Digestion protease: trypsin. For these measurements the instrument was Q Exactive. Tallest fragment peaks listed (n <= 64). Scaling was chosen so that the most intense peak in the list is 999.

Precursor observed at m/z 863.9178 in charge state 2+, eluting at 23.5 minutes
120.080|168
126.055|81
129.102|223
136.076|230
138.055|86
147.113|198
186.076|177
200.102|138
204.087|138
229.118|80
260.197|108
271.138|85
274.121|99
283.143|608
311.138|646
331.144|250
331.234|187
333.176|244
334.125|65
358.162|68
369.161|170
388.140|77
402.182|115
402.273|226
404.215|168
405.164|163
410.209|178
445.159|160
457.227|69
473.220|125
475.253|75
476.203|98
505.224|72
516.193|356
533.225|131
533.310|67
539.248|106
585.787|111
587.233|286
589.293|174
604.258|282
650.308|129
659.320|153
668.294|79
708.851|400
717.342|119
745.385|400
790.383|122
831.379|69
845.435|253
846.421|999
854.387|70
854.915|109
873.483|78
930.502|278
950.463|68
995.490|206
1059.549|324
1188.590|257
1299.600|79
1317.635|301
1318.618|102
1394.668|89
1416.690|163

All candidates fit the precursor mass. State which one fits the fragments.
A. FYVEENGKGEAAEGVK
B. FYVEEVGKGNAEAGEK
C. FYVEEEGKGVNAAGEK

Answer: C
Matched b and y ions by option: 12 for A, 15 for B and 20 for C.

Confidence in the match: confident, 99%
Fragment annotation: b2 (311.138), a2 (283.143), y8 (745.385), y14^2 (708.851), y11 (1059.549), y13 (1317.635), y10 (930.502), y12 (1188.590), y3 (333.176), Y immonium (136.076), y1-H2O (129.102), y1 (147.113), b3 (410.209), y6 (589.293), F immonium (120.080), y4 (404.215), y14 (1416.690), EEEG internal (445.159), y13^2 (659.320), AAG internal (200.102), y13-H2O^2 (650.308), y15^2 (790.383), b14-H2O^2 (717.342), y12-H2O^2 (585.787), precursor-H2O^2 (854.915), b4 (539.248), b13 (1394.668), VE internal (229.118), b5 (668.294), y13-H2O (1299.600), y9 (873.483), y5 (475.253), VEE internal (358.162)